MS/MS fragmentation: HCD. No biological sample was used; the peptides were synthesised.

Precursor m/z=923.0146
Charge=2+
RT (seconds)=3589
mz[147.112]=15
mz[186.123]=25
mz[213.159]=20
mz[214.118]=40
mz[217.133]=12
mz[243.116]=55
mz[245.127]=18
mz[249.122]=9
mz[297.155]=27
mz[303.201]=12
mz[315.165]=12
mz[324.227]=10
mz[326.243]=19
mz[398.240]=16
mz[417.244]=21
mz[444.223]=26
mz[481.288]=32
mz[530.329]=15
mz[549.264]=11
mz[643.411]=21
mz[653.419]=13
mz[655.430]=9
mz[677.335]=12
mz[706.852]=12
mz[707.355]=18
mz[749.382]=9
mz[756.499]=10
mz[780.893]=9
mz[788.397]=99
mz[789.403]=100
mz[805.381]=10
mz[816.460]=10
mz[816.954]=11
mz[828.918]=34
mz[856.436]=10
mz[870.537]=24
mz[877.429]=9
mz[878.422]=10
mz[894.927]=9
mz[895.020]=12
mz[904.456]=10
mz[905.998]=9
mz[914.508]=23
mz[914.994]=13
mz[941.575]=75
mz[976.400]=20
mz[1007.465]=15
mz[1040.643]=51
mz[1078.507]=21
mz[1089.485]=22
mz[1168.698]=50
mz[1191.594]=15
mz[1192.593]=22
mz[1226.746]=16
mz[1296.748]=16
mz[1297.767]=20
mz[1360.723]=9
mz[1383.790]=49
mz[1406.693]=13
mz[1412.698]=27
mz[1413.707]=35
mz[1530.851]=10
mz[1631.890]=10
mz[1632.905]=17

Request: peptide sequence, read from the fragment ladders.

Given a precursor m/z of 923.0146 and a charge of 2+, the neutral mass equals 1844.015 Da.

The y series goes from the C-terminus, and its starting value is water plus a proton (19.018):
y1 147.112: +128.094 = K
y? 303.201: +156.089 = a mass that would fit R, or G + V
y? 417.244: +114.043 = N
y? 530.329: +113.085 = L/I
y? 643.411: +113.082 = L/I
y? 756.499: +113.088 = L/I
y? 870.537: +114.038 = N
y? 941.575: +71.038 = A
y? 1040.643: +99.068 = V
y? 1168.698: +128.055 = Q
y? 1296.748: +128.050 = Q
y? 1383.790: +87.042 = S
y? 1530.851: +147.061 = F
Final y -> MH+: 314.17 = a mass that would fit K + W

The b series is read from the N-terminus and starts from a proton (1.007):
b2 214.118: +213.111 = a mass that would fit G + R, or N + V
b3 315.165: +101.047 = T
b5 549.264: +234.099 = a mass that would fit A + Y, or F + S, or H + P
b7 805.381: +256.117 = perhaps Q + Q
b8 904.456: +99.075 = V

These steps get as far as <gap 213.111>TFSQQVANLLLN<gap 156.089>K, leaving the gaps open. Read L as L or I.

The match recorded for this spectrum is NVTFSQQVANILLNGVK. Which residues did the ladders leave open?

- NV: calculated 213.111, observed 213.111
- GV: calculated 156.090, observed 156.089
Its calculated mass is 1844.016 Da, and the precursor gives 1844.015.

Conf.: 0.99
Ions assigned: {"147.112": "y1", "303.201": "y3", "417.244": "y4", "530.329": "y5", "643.411": "y6", "756.499": "y7", "870.537": "y8", "941.575": "y9", "1040.643": "y10", "1168.698": "y11", "1296.748": "y12", "1383.790": "y13", "1530.851": "y14", "816.460": "y15++", "214.118": "b2", "315.165": "b3", "549.264": "b5", "805.381": "b7", "904.456": "b8", "297.155": "b3-H2O", "444.223": "b4-H2O", "186.123": "a2", "249.122": "TF internal", "398.240": "VANI internal", "816.954": "y15++ 13C"}